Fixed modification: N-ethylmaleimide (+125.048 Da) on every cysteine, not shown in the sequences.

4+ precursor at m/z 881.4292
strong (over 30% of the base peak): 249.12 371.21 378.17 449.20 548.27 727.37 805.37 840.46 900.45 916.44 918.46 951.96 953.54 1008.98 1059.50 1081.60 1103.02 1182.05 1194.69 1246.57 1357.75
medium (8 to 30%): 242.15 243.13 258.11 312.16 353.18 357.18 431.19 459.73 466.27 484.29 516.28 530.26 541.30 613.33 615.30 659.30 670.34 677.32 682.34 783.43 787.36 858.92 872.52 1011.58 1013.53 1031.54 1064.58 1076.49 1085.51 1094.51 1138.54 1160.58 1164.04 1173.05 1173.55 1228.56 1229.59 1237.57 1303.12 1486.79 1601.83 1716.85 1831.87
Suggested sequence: TFEAVEQLLESASTNADDDEYLQLINEIHSK (0.90)
Molecular formula: C152H236N38O58 | Cleavages seen: 27 of 30 | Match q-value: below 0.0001 | Measured neutral mass: 3521.688 Da
Peak identities: y3 at 371.21 | y4 at 484.29 | y5 at 613.33 | y6 at 727.37 | y7 at 840.46 | y8 at 953.54 | y9 at 1081.60 | y9(2+) at 541.30 | y10 at 1194.69 | y11 at 1357.75 | y12 at 1486.79 | y13 at 1601.83 | y14 at 1716.85 | y14(2+) at 858.92 | y15 at 1831.87 | y15(2+) at 916.44 | y16(2+) at 951.96 | y17(2+) at 1008.98 | y18(2+) at 1059.50 | y19(2+) at 1103.02 | y20(2+) at 1138.54 | y21(2+) at 1182.05 | y22(2+) at 1246.57 | y23(2+) at 1303.12 | b2 at 249.12 | b3 at 378.17 | b4 at 449.20 | b5 at 548.27 | b6 at 677.32 | b7 at 805.37 | b8 at 918.46 | b9 at 1031.54 | b10 at 1160.58 | y9-17 at 1064.58 | y19-17(2+) at 1094.51 | y21-18(2+) at 1173.05 | y21-17(2+) at 1173.55 | y22-18(2+) at 1237.57 | b4-18 at 431.19 | b5-18 at 530.26 | b6-18 at 659.30 | b7-18 at 787.36 | b8-18 at 900.45 | b9-18 at 1013.53 | QL internal at 242.15 | LE internal at 243.13 | EQ internal at 258.11 | VEQ internal at 357.18

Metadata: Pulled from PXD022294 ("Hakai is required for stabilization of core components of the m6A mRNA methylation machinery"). The sample was taken from Drosophila melanogaster. S2R+ cells depleted by dsRNA over 6 days, MG132 for 6 h before RIPA lysis; SILAC heavy/light lysates mixed 1:1, in-gel trypsin digestion, C18 StageTips; LC-MS/MS on Q Exactive Plus, MaxQuant quantification. Conditions of this sample: strain: S2R+; material: cells; genotype: control knockdown (lacZ dsRNA). Protease used: trypsin. Instrument: Q Exactive Plus; fragmentation: HCD.